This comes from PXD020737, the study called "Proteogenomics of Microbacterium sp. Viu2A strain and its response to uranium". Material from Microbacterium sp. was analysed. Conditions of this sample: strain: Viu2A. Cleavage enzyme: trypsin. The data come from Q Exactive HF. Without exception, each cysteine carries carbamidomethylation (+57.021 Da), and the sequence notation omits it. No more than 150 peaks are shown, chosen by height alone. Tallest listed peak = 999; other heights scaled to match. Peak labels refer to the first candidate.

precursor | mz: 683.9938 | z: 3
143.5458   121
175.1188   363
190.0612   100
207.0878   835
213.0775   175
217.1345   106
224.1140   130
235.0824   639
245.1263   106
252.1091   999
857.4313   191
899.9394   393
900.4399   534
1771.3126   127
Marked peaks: 175.1188 (y1); 217.1345 (int PF-CO); 224.1140 (a2); 235.0824 (b2-NH3); 245.1263 (int PF); 252.1091 (b2); 857.4313 (y6); 899.9394 (y13²⁺); 900.4399 (y13²⁺ iso1)
Putative peptide: HNPFYTNYRPQFYFR
Match probability: 0.60